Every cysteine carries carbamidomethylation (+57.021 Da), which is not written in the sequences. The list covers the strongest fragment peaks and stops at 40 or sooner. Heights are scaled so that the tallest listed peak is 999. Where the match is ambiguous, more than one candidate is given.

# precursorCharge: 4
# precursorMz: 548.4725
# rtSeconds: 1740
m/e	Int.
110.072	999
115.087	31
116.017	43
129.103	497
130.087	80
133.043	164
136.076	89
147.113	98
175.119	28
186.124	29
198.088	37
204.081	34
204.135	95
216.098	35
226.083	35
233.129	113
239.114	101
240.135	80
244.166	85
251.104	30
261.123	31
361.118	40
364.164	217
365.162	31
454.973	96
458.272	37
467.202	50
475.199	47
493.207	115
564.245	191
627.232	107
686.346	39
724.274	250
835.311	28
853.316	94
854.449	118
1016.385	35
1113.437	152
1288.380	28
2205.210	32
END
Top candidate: HTNNCHGEKPYECAECGK (99%)
Mods: only the fixed ones; Molecular formula: C87H131N29O32S3; Calculated monoisotopic mass: 2189.8677 Da; Intensity explained: 83%; Bond coverage: 12 of 17; Taxon: Homo sapiens; Residues whose order the peaks leave open: H1-T2, H6-K9
Marked peaks: 147.113: y_1 +K | 204.135: y_2 +G | 364.164: y_3 +C | 493.207: y_4 +E | 564.245: y_5 +A | 724.274: y_6 +C | 853.316: y_7 +E | 1016.385: y_8 +Y | 1113.437: y_9 +P | 239.114: b_2 +HT | 467.202: b_4 +NN | 627.232: b_5 +C | 129.103: y_1-18 | 130.087: y_1-17 | 186.124: y_2-18 | 475.199: y_4-18 | 835.311: y_7-18 | 198.088: int(TN-18) | 216.098: int(TN) | 233.129: int(PY-28) | 261.123: int(PY) | 361.118: int(ECA) | 110.072: imm H | 133.043: imm C(cam) | 136.076: imm Y

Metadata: Species sampled: Homo sapiens. Sample details: strain: HEK293T; material: cells; method: Q Exactive, data-dependent MS/MS. The digesting enzyme was trypsin. How were the ions fragmented? By HCD.